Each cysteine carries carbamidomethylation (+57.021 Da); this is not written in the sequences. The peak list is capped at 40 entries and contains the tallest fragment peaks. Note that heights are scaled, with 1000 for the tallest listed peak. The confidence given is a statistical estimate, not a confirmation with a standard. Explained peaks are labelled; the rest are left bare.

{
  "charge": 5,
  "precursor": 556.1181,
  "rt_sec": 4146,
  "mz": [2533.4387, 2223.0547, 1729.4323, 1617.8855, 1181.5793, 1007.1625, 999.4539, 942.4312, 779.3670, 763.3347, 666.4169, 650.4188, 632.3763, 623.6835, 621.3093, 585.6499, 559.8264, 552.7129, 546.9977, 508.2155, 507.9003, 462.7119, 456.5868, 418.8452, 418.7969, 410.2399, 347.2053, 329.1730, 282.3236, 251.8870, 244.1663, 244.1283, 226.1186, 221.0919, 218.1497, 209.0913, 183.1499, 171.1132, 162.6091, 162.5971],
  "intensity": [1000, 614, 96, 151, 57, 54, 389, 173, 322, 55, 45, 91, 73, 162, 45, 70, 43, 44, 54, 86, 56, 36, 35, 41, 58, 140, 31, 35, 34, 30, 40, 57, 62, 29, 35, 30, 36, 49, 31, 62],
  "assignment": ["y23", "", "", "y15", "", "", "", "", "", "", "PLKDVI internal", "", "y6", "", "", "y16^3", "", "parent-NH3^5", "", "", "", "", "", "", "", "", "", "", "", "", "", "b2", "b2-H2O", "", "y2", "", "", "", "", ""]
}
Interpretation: DKPLKDVIIHDSGKIEVEKPFAVAK - 0.60

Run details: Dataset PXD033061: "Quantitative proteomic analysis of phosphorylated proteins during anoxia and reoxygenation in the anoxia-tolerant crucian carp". Origin (species): Carassius carassius. Sample conditions: material: brain; extract: phosphopeptides (TiO2 enrichment). Enzyme: trypsin. Acquisition instrument: Q Exactive.